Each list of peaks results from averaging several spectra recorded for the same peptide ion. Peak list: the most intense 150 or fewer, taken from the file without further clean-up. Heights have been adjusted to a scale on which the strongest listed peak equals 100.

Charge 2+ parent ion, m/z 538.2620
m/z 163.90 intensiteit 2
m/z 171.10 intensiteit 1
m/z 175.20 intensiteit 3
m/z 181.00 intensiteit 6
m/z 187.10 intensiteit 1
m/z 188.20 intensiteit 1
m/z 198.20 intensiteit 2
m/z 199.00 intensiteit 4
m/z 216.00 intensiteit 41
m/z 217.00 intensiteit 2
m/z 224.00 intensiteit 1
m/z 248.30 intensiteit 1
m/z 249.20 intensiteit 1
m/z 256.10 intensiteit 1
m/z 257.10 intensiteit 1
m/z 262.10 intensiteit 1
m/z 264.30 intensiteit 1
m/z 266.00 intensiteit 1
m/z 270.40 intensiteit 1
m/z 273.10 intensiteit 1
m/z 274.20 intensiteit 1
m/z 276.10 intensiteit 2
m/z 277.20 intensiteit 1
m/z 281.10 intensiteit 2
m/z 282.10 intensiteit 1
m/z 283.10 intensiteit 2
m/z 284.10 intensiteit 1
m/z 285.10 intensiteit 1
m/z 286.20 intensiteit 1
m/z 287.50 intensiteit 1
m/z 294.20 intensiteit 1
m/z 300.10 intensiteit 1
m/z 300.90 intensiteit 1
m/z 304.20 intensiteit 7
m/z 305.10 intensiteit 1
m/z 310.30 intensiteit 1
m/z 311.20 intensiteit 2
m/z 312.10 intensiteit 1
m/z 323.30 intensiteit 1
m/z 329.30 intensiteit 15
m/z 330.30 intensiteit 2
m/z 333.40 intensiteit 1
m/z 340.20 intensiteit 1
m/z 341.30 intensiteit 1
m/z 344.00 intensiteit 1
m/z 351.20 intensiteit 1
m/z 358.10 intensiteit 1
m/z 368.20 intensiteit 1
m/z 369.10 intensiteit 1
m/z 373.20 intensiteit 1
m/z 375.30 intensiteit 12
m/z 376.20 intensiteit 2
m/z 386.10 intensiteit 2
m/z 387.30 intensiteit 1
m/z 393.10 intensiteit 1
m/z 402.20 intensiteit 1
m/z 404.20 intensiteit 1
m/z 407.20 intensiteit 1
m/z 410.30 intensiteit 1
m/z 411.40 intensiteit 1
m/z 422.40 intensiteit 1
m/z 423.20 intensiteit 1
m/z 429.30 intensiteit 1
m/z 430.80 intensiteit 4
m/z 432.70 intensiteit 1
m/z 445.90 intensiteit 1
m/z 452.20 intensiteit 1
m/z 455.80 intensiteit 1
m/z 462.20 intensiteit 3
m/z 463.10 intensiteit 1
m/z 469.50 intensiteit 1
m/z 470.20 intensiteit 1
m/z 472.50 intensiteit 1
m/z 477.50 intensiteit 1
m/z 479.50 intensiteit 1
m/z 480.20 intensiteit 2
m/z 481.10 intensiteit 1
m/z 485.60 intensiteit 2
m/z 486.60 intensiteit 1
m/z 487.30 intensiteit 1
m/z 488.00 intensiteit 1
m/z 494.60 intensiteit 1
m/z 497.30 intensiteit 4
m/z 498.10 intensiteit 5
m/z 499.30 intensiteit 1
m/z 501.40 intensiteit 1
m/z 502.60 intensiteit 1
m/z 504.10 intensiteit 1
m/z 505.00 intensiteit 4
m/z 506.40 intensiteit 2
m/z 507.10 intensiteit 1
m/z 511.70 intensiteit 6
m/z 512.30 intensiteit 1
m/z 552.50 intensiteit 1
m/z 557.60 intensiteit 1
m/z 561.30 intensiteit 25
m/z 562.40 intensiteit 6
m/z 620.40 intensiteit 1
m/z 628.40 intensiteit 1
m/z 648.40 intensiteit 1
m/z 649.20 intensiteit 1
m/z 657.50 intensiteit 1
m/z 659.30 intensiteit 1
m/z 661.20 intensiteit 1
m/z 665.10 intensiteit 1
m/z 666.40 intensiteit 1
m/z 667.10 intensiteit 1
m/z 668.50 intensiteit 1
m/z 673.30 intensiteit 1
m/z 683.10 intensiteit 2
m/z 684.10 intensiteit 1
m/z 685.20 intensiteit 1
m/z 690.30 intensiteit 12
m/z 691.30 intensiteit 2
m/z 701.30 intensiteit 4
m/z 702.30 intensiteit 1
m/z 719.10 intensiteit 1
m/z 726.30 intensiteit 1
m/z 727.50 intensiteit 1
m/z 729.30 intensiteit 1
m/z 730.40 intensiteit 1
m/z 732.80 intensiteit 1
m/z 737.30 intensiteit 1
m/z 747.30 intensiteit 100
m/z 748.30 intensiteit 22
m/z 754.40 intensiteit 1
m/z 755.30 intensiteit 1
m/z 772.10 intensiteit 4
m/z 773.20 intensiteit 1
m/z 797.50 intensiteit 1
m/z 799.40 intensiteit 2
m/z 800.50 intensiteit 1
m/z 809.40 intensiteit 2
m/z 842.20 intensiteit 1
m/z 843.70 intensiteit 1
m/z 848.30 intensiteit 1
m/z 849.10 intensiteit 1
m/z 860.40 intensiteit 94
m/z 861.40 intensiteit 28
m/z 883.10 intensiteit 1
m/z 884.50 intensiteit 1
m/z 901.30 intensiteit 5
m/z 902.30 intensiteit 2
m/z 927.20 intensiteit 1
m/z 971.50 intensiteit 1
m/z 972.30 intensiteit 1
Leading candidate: SQIGEWAER
Estimated probability: 99%
Calculated monoisotopic mass: 1074.5094 Da | Share of listed intensity explained: 77% | Cleavages seen: 7 of 8 | Protein's organism: Schizosaccharomyces pombe | Residues whose order the peaks leave open: S1-Q2
Ions assigned:
y_1	175.20
b_2-H2O	198.20
b_2-NH3	199.00
b_2	216.00
y_4++	281.10
y_2	304.20
b_3	329.30
y_3	375.30
y_3 isotope	376.20
y_7++	430.80
b_5-H2O	497.30
b_5-NH3	498.10
b_5-NH3 isotope	499.30
y_4	561.30
y_4 isotope	562.40
y_5	690.30
y_5 isotope	691.30
b_6	701.30
b_6 isotope	702.30
y_6	747.30
y_6 isotope	748.30
y_7	860.40
y_7 isotope	861.40
b_8	901.30
b_8 isotope	902.30

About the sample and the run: Origin (species): Schizosaccharomyces pombe. Peptide fragmentation: CID. Low-resolution MS/MS; allow 0.5 m/z on fragment masses.